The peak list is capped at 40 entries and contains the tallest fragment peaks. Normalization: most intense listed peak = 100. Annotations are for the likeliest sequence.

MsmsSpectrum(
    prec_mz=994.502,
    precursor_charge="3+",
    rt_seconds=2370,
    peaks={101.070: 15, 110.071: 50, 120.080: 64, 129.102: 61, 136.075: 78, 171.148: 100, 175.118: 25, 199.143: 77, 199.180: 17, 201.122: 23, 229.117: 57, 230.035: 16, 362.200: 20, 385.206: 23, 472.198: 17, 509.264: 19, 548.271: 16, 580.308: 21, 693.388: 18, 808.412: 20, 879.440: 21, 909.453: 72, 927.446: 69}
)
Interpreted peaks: 101.070 immonium Q, 110.071 immonium H, 120.080 immonium F, 129.102 y1-18, 136.075 immonium Y, 171.148 a2, 199.143 b2, 201.122 int. EV-28, 229.117 int. EV, 362.200 y3, 385.206 b4, 509.264 y4, 548.271 b5, 580.308 y5, 693.388 y6, 808.412 y7, 909.453 y8
ID: VVADYVLENAHEVQYQTITDLAFNTK (0.90)
Chemical formula: C134H205N33O44 | Calculated mass: 2980.4818 Da | Explained intensity: 82% | Bond coverage: 9 of 25 | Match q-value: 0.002 | Protein: Transcriptional regulator, RpiR family (VC_1775, Q9KR68) | Taxon: Vibrio cholerae

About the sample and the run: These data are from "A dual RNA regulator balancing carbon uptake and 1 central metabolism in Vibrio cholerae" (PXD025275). Derived from Vibrio cholerae O1 biovar El Tor str. N16961. Sample details: material: cell lysate immunoprecipitate; genotype: wild type with SPA-tagged vcdP over-expression plasmid; treatment: anti-FLAG pull-down; medium: LB; time: mid-log phase. The digestion used trypsin. Instrument and fragmentation method: Q Exactive Plus, HCD.